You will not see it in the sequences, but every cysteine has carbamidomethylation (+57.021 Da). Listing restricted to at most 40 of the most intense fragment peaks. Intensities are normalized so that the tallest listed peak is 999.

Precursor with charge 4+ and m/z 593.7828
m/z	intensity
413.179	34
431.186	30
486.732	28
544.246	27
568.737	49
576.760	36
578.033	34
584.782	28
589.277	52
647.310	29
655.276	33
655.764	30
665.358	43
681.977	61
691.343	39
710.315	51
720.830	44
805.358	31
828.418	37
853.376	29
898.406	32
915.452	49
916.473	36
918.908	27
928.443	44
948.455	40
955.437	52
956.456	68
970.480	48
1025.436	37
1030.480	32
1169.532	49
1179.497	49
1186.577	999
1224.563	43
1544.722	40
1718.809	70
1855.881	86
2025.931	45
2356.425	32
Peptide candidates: {"QSISTHSSYSHLESYSGNFLK": "90%"}
Chemical formula: C104H154N28O36; Calculated monoisotopic mass: 2371.1081 Da; Mass error: -2.5 ppm; Bond coverage: 7 of 20; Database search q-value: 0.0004; Organism: Mus musculus; Neutral mass: 2371.102 Da
Fragment annotation: 1855.88 [y16]; 1718.81 [y15]; 681.98 [y18+++]; 589.28 [precursor-H2O++++]; 915.45 [y8]; 2025.93 [y18-H2O]; 720.83 [b13-NH3++]; 928.44 [y16++]; 665.36 [y6]; 1544.72 [b14]; 691.34 [y12++]; 828.42 [y7]; 413.18 [internal STHS]

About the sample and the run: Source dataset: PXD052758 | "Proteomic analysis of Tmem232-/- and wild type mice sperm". Sample source (organism): Mus musculus. Sample details: material: sperm from caudal epididymis; time: 8 weeks old; multiplexed genotypes: Tmem232 knockout and wild type. Proteins were digested with trypsin. Instrument: timsTOF Pro. Peaks come from MaxQuant's processed lists, in which most multiply charged fragments are given as 1+.